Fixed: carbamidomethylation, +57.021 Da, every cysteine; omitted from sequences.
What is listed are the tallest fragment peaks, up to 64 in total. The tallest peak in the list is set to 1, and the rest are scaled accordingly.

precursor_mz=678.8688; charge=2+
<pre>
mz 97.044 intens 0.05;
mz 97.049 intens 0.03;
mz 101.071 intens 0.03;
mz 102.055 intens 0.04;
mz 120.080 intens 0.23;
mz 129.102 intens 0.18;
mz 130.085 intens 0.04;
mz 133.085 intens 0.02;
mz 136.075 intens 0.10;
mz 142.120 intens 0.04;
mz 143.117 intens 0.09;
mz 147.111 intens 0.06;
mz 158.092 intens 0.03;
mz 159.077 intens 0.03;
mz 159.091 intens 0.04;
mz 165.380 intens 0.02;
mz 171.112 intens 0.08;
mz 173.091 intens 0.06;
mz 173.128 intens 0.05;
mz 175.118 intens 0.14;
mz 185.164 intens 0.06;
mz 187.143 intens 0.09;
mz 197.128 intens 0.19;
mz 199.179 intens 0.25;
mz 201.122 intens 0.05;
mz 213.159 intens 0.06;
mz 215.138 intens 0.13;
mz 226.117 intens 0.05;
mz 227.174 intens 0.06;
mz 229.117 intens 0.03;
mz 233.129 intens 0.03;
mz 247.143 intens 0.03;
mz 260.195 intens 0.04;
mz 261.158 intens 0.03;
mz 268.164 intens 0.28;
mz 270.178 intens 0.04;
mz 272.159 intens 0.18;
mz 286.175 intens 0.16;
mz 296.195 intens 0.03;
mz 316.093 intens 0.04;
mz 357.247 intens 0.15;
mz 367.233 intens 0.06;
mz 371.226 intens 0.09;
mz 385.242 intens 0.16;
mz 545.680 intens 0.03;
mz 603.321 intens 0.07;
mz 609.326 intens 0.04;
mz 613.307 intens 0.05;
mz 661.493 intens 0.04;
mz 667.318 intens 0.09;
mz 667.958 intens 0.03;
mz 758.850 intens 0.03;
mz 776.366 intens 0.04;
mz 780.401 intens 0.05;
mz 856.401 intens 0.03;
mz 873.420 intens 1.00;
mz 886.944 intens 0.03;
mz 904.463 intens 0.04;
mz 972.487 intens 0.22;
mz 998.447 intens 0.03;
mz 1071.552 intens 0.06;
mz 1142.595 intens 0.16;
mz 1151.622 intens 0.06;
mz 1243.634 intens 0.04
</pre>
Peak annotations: 175.118 is y1 +R, 613.307 is y5, 776.366 is y6 +Y, 873.420 is y7 +P, 972.487 is y8 +V, 1071.552 is y9 +V, 1142.595 is y10 +A, 1243.634 is y11 +T, 215.138 is b2 +IT, 286.175 is b3 +A, 385.242 is b4 +V, 158.092 is y1-NH3, 856.401 is y7-NH3, 197.128 is b2-H2O, 268.164 is b3-H2O, 367.233 is b4-H2O, 187.143 is a2, 357.247 is a4, 143.117 is internal AV-CO, 171.112 is internal AV, 173.091 is internal TA, 270.178 is internal AVV, 272.159 is internal TAV, 296.195 is internal VVP, 371.226 is internal TAVV, 120.080 is imm F, 136.075 is imm Y
Interpretation: ITAVVPYFGYAR
Probability: 99%
Alternative assignments: none in contention
Mods: none
Monoisotopic mass: 1355.7238 Da
Bond coverage: 8 of 11
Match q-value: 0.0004

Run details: Conditions of this sample: organism: bacterioplankton community (unclassified bacteria); material: seawater, 0.2-3 µm filter fraction (free-living bacteria); setting: coastal North Sea, 1 m depth, spring phytoplankton bloom; time: sampling day 7; time of day: 9 pm (late); fraction: gel slice 19. Proteins were subjected to digestion with trypsin. MS/MS on Q Exactive, fragmentation by HCD.